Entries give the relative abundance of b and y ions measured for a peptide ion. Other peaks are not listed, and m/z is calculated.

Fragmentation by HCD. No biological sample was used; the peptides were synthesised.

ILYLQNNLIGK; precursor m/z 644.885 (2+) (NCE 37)
147.113	10 <y1>
204.134	57 <y2>
227.175	100 <b2>
317.218	34 <y3>
390.239	20 <b3>
430.302	12 <y4>
544.345	12 <y5>
631.381	1 <b5>
658.388	31 <y6>
786.447	36 <y7>
859.467	6 <b7>
899.531	35 <y8>
972.551	1 <b8>
1062.594	34 <y9>
1175.678	5 <y10>

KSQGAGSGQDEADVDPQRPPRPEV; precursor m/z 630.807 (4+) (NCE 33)
118.086	2 <y1>
216.134	2 <b2>
337.167	2 <b8^2>
344.193	5 <b3>
401.214	2 <b4>
458.710	4 <b10^2>
472.251	8 <b5>
489.778	2 <y8^2>
529.273	5 <b6>
538.304	100 <y9^2>
595.817	14 <y10^2>
616.305	9 <b7>
645.352	25 <y11^2>
673.326	6 <b8>
674.315	2 <b20^3>
694.388	7 <y6>
702.865	35 <y12^2>
738.384	46 <y13^2>
801.385	5 <b9>
802.905	16 <y14^2>
860.418	20 <y15^2>
916.412	7 <b10>

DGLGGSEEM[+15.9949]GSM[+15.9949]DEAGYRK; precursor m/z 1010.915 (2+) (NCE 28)
303.214	18 <y2>
487.215	9 <b6>
523.299	36 <y4>
594.336	45 <y5>
616.257	9 <b7>
723.378	55 <y6>
745.300	18 <b8>
811.327	27 <y14^2>
838.405	18 <y7>
839.838	18 <y15^2>
868.349	73 <y16^2>
892.335	18 <b9>
924.891	18 <y17^2>
953.401	100 <y18^2>
985.441	9 <y8>
1072.473	9 <y9>
1129.494	45 <y10>
1276.530	27 <y11>
1298.451	9 <b13>
1405.572	18 <y12>

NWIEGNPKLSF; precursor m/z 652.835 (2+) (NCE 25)
166.086	17 <y1>
253.118	17 <y2>
301.130	89 <b2>
366.202	3 <y3>
414.214	46 <b3>
470.238	2 <b8^2>
494.297	3 <y4>
502.774	2 <y9^2>
526.780	2 <b9^2>
543.256	10 <b4>
570.296	6 <b10^2>
591.350	37 <y5>
600.278	2 <b5>
705.393	5 <y6>
714.321	5 <b6>
762.414	34 <y7>
891.457	82 <y8>
939.468	3 <b8>
1004.541	100 <y9>
1052.552	11 <b9>
1139.584	6 <b10>

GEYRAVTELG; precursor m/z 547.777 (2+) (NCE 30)
187.071	5 <b2>
189.123	27 <y2>
389.198	3 <b7^2>
419.214	1 <y4>
453.719	4 <b8^2>
506.236	2 <b4>
577.273	2 <b5>
676.341	17 <b6>
745.420	2 <y7>
777.389	12 <b7>
906.432	100 <b8>
908.484	3 <y8>

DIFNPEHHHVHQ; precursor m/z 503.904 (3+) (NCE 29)
147.076	8 <y1>
229.118	21 <b2>
284.135	18 <y2>
329.164	1 <y5^2>
376.187	4 <b3>
383.204	4 <y3>
397.694	6 <y6^2>
462.215	2 <y7^2>
510.742	72 <y8^2>
520.263	6 <y4>
567.763	28 <y9^2>
641.297	100 <y10^2>
657.322	5 <y5>
682.318	1 <b11^2>
794.380	4 <y6>
1020.476	5 <y8>

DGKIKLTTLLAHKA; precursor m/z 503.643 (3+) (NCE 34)
173.056	10 <b2>
218.150	91 <y2>
270.169	19 <y5^2>
271.668	3 <b5^2>
301.151	30 <b3>
326.711	10 <y6^2>
328.211	14 <b6^2>
355.209	63 <y3>
377.235	12 <y7^2>
378.734	12 <b7^2>
414.235	60 <b4>
426.246	80 <y4>
427.758	7 <y8^2>
429.258	11 <b8^2>
485.800	10 <b9^2>
539.330	100 <y5>
542.330	18 <b5>
548.348	10 <y10^2>
604.890	11 <y11^2>
652.414	43 <y6>
655.414	19 <b6>
753.462	29 <y7>
756.461	13 <b7>
854.509	17 <y8>
857.509	14 <b8>
967.594	9 <y9>
970.593	13 <b9>
1154.714	5 <b11>

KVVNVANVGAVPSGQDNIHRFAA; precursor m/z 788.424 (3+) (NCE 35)
161.092	2 <y2>
228.171	9 <b2>
301.164	6 <y5^2>
306.197	7 <b6^2>
308.160	3 <y3>
327.239	15 <b3>
357.706	2 <y6^2>
363.219	18 <b7^2>
412.753	22 <b8^2>
414.727	2 <y7^2>
441.264	27 <b9^2>
464.262	42 <y4>
472.241	6 <y8^2>
476.782	3 <b10^2>
540.350	24 <b5>
564.781	11 <y10^2>
601.320	57 <y5>
608.297	14 <y11^2>
611.388	19 <b6>
656.823	99 <y12^2>
706.357	8 <y13^2>
714.405	14 <y6>
725.430	56 <b7>
770.387	6 <y15^2>
819.921	2 <y16^2>
824.499	18 <b8>
828.448	45 <y7>
881.520	33 <b9>
912.461	2 <y18^2>
943.474	19 <y8>
952.557	62 <b10>
1051.626	20 <b11>
1071.533	5 <y9>
1128.554	16 <y10>
1215.587	22 <y11>
1312.639	100 <y12>
1411.708	3 <y13>

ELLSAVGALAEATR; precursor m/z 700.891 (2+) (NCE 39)
175.119	16 <y1>
243.134	55 <b2>
276.167	5 <y2>
347.204	18 <y3>
356.218	6 <b3>
443.250	2 <b4>
476.246	8 <y4>
514.287	3 <b5>
547.283	17 <y5>
660.367	17 <y6>
731.405	15 <y7>
788.426	100 <y8>
887.495	48 <y9>
958.532	27 <y10>
1045.564	54 <y11>
1158.648	15 <y12>

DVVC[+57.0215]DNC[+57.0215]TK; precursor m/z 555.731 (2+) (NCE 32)
147.113	3 <y1>
215.103	55 <b2>
248.160	3 <y2>
314.171	7 <b3>
399.149	14 <y6^2>
408.191	7 <y3>
448.684	18 <y7^2>
522.234	15 <y4>
637.261	34 <y5>
797.292	100 <y6>
896.360	63 <y7>

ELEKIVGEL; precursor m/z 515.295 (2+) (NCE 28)
132.102	100 <y1>
243.134	45 <b2>
261.145	5 <y2>
318.166	16 <y3>
372.177	3 <b3>
417.234	9 <y4>
500.271	3 <b4>
530.318	3 <y5>
613.356	8 <b5>
658.413	16 <y6>
712.424	12 <b6>
769.445	11 <b7>
787.456	37 <y7>
898.488	18 <b8>

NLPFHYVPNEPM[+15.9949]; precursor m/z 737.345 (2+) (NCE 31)
166.053	14 <y1>
228.134	3 <b2>
263.106	100 <y2>
325.187	1 <b3>
392.149	1 <y3>
575.255	2 <y9^2>
603.244	17 <y5>
609.314	6 <b5>
772.378	15 <b6>
871.446	26 <b7>
1082.542	3 <b9>
1211.584	13 <b10>
1246.556	2 <y10>

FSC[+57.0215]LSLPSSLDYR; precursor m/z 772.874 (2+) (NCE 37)
175.119	13 <y1>
235.108	7 <b2>
338.182	92 <y2>
395.138	9 <b3>
453.209	3 <y3>
508.222	1 <b4>
566.293	1 <y4>
653.325	3 <y5>
740.357	5 <y6>
837.410	100 <y7>
950.494	17 <y8>
1037.526	43 <y9>
1150.610	12 <y10>
1310.641	2 <y11>